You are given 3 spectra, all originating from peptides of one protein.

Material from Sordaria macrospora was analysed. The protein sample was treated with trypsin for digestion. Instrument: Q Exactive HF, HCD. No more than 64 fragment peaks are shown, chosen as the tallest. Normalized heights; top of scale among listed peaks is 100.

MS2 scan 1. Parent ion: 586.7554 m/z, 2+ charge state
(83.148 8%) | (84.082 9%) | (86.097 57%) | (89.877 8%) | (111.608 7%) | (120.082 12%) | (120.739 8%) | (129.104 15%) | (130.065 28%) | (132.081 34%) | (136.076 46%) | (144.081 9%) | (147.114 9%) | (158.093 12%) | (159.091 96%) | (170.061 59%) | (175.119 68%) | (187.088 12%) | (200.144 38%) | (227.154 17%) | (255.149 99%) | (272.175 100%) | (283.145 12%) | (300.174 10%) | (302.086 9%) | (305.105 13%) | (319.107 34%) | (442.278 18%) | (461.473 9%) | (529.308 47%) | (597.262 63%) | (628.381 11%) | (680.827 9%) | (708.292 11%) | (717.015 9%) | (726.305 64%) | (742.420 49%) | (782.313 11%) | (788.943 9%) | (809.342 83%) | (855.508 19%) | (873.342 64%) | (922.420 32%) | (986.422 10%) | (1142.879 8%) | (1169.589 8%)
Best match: WLM[Oxidation]EGSYDR (prob. 0.99)
Fragment annotation:
(83.148 8%) ? | (84.082 9%) ? | (86.097 57%) immonium L/I | (89.877 8%) ? | (111.608 7%) ? | (120.082 12%) ? | (120.739 8%) ? | (129.104 15%) ? | (130.065 28%) ? | (132.081 34%) ? | (136.076 46%) immonium Y | (144.081 9%) ? | (147.114 9%) ? | (158.093 12%) y1-NH3 | (159.091 96%) immonium W | (170.061 59%) ? | (175.119 68%) y1 | (187.088 12%) ? | (200.144 38%) ? | (227.154 17%) ? | (255.149 99%) ? | (272.175 100%) a2 | (283.145 12%) ? | (300.174 10%) b2 | (302.086 9%) ? | (305.105 13%) ? | (319.107 34%) ? | (442.278 18%) ? | (461.473 9%) ? | (529.308 47%) ? | (597.262 63%) y5 | (628.381 11%) ? | (680.827 9%) ? | (708.292 11%) y6-H2O | (717.015 9%) ? | (726.305 64%) y6 | (742.420 49%) ? | (782.313 11%) ? | (788.943 9%) ? | (809.342 83%) y7-CH4SO | (855.508 19%) ? | (873.342 64%) y7 | (922.420 32%) ? | (986.422 10%) y8 | (1142.879 8%) ? | (1169.589 8%) ?

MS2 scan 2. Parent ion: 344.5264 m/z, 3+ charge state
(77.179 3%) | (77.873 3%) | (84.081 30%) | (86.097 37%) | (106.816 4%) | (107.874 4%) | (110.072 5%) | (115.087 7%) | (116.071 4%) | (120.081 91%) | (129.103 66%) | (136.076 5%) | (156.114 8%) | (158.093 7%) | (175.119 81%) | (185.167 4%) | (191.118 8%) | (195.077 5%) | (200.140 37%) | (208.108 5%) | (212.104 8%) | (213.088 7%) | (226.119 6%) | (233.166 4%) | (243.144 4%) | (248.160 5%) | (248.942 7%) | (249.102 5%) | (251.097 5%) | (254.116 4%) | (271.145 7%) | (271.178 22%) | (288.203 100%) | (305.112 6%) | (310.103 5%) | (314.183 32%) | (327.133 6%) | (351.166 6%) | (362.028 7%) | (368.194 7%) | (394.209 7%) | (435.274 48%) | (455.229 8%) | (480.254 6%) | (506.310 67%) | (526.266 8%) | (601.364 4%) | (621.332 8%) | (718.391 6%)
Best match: AKNPDAFLR (prob. 0.99)
Fragment annotation:
(77.179 3%) ? | (77.873 3%) ? | (84.081 30%) immonium K-NH3 | (86.097 37%) immonium L/I | (106.816 4%) ? | (107.874 4%) ? | (110.072 5%) ? | (115.087 7%) ? | (116.071 4%) ? | (120.081 91%) immonium F | (129.103 66%) ? | (136.076 5%) ? | (156.114 8%) ? | (158.093 7%) y1-NH3 | (175.119 81%) y1 | (185.167 4%) ? | (191.118 8%) ? | (195.077 5%) ? | (200.140 37%) b2 | (208.108 5%) ? | (212.104 8%) int NP | (213.088 7%) int PD | (226.119 6%) ? | (233.166 4%) ? | (243.144 4%) int KN | (248.160 5%) ? | (248.942 7%) ? | (249.102 5%) ? | (251.097 5%) ? | (254.116 4%) ? | (271.145 7%) ? | (271.178 22%) y2-NH3 | (288.203 100%) y2 | (305.112 6%) ? | (310.103 5%) ? | (314.183 32%) b3 | (327.133 6%) int NPD | (351.166 6%) ? | (362.028 7%) ? | (368.194 7%) ? | (394.209 7%) b4-NH3 | (435.274 48%) y3 | (455.229 8%) int KNPD | (480.254 6%) ? | (506.310 67%) y4 | (526.266 8%) b5 | (601.364 4%) ? | (621.332 8%) y5 | (718.391 6%) y6

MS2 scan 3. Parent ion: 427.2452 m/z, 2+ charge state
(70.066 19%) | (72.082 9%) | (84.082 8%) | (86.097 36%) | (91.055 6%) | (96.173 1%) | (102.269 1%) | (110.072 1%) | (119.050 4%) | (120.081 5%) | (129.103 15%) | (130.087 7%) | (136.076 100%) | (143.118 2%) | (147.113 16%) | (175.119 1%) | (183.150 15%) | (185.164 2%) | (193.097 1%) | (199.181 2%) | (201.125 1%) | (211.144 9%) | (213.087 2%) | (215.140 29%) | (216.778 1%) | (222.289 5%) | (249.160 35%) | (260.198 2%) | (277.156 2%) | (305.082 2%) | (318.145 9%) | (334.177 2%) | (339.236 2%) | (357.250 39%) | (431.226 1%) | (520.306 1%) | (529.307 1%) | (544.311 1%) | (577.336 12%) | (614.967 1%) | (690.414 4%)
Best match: YLGYPIK (prob. 0.99)
Fragment annotation:
(70.066 19%) immonium P | (72.082 9%) ? | (84.082 8%) immonium K-NH3 | (86.097 36%) immonium L/I | (91.055 6%) ? | (96.173 1%) ? | (102.269 1%) ? | (110.072 1%) ? | (119.050 4%) ? | (120.081 5%) ? | (129.103 15%) y1-H2O | (130.087 7%) y1-NH3 | (136.076 100%) immonium Y | (143.118 2%) ? | (147.113 16%) y1 | (175.119 1%) ? | (183.150 15%) int PI-CO | (185.164 2%) ? | (193.097 1%) ? | (199.181 2%) ? | (201.125 1%) ? | (211.144 9%) int PI | (213.087 2%) ? | (215.140 29%) ? | (216.778 1%) ? | (222.289 5%) ? | (249.160 35%) a2 | (260.198 2%) y2 | (277.156 2%) b2 | (305.082 2%) ? | (318.145 9%) int GYP | (334.177 2%) b3 | (339.236 2%) ? | (357.250 39%) y3 | (431.226 1%) ? | (520.306 1%) ? | (529.307 1%) ? | (544.311 1%) ? | (577.336 12%) y5 | (614.967 1%) ? | (690.414 4%) y6

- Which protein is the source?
  CSN8/PSMD8/EIF3K domain-containing protein (SMACR_03534, A0A8S9A2V4).

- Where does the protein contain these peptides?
  AKNPDAFLR (73-81), YLGYPIK (157-163), WLMEGSYDR (167-175).

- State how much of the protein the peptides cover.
  25 of its 288 residues (9%).